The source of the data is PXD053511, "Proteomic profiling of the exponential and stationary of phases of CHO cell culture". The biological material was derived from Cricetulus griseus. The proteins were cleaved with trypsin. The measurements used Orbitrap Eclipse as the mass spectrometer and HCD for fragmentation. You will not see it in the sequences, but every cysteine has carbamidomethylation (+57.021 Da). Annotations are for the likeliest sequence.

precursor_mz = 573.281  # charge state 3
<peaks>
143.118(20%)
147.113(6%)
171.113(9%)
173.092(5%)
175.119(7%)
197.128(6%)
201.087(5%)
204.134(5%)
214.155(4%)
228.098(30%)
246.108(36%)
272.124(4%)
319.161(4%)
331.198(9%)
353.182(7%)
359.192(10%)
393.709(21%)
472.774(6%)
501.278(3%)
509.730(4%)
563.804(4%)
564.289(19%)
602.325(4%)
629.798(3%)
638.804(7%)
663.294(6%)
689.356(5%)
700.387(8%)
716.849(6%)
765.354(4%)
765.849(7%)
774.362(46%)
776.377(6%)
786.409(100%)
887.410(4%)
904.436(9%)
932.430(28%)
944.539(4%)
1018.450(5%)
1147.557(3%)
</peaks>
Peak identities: y1 +R (175.12); y8 (932.43); y10 +SK (1147.56); y11^2 +E (638.80); y13^2 +GV (716.85); y14^2 +N(+0.98) (774.36); b2 +AV (171.11); y11-18^2 (629.80); y14-18^2 (765.35); y14-17^2 (765.85); a2 (143.12); internal VN(+0.98)G (272.12)
Best match: AVN(+0.98)GVESKPLSSDEER
Match probability: 0.85
Other contenders: none of these [0.15]
Modifications: deamidation on N3; Bond coverage: 6 of 15; Order not shown by the fragments: A1-V2, G4-V5, S7-K8, P9-E15